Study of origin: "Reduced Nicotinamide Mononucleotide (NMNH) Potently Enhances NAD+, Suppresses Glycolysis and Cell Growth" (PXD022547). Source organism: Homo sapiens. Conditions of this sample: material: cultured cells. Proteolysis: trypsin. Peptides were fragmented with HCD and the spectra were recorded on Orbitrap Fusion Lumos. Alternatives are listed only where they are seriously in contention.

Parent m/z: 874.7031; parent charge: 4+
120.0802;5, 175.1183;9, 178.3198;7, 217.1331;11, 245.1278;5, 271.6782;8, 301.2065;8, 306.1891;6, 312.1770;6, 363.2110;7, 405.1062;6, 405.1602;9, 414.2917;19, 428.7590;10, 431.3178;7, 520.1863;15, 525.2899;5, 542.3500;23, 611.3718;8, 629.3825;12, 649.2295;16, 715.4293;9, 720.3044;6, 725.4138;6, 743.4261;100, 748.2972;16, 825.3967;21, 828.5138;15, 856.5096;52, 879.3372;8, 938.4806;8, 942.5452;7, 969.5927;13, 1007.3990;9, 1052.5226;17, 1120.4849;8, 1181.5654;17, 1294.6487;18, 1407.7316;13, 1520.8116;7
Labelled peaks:
- y1, 175.12
- y2, 312.18
- y4, 525.29
- y7, 825.40
- y8, 938.48
- y9, 1052.52
- y10, 1181.57
- y11, 1294.65
- y12, 1407.73
- y13, 1520.81
- b1, 301.21
- b2, 414.29
- b3, 542.35
- b4, 629.38
- b5, 743.43
- b6, 856.51
- b7, 969.59
- b4-H2O, 611.37
- b5-H2O, 725.41
- a5, 715.43
- a6, 828.51
- internal PF-CO, 217.13
- internal PF, 245.13
- internal C(+57.02)DE, 405.11
- internal PFC(+57.02), 405.16
- internal PFC(+57.02)D, 520.19
- internal PFC(+57.02)DE, 649.23
- internal PFC(+57.02)DEV, 748.30
- imm F, 120.08
Possible identities:
1. (+229.16)-ALQSNIIPFC(+57.02)DEVMQLLLENLGNENVHR (secure, 99%)
Modified residues: a TMT 6/10/11-plex tag on the N-terminus and carbamidomethylation on C10
Chemical formula: C149[13C]4H248N41[15N]O47S2
Monoisotopic mass: 3494.7853 Da
Error: -0.6 ppm
Explained intensity: 85%
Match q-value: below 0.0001
Protein: Importin subunit beta-1 (KPNB1, Q14974)
Protein positions: 680-707
Protein's organism: Homo sapiens
Measured neutral mass: 3494.783 Da